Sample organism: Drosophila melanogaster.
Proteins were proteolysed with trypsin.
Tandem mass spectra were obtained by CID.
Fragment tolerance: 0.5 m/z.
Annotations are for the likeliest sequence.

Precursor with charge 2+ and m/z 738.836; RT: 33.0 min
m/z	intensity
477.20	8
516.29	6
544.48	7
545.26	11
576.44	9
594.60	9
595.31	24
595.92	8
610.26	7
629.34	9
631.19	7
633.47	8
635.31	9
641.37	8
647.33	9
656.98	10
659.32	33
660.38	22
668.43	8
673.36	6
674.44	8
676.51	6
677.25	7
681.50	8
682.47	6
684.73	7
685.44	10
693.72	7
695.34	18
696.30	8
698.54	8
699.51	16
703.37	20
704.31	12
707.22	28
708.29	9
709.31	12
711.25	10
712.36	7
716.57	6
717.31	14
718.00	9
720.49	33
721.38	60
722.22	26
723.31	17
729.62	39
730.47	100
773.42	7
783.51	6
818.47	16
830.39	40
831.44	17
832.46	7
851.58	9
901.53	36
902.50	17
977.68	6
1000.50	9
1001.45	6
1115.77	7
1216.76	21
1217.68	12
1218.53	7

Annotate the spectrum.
{"659.32": "y5", "773.42": "y6 +N", "830.39": "y7 +G", "901.53": "y8 +A", "1000.50": "y9 +V", "1216.76": "y11 +TD", "477.20": "b4", "576.44": "b5 +V", "647.33": "b6 +A", "818.47": "b8 +GN", "545.26": "y4-NH3", "641.37": "y5-H2O", "629.34": "b6-H2O", "729.62": "p-H2O 2+", "831.44": "y7 13C", "902.50": "y8 13C", "1001.45": "y9 13C", "1217.68": "y11 13C"}

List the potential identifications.
LM[Oxidation]TDVAGNPEEER
Match probability: 99%

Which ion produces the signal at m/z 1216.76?
m/z 1216.76 corresponds to y11, i.e. the last 11 residues (TDVAGNPEEER), charge 1+.

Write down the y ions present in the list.
y5, y6, y7, y8, y9 and y11.

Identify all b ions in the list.
b4, b5, b6 and b8.

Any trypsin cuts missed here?
Zero.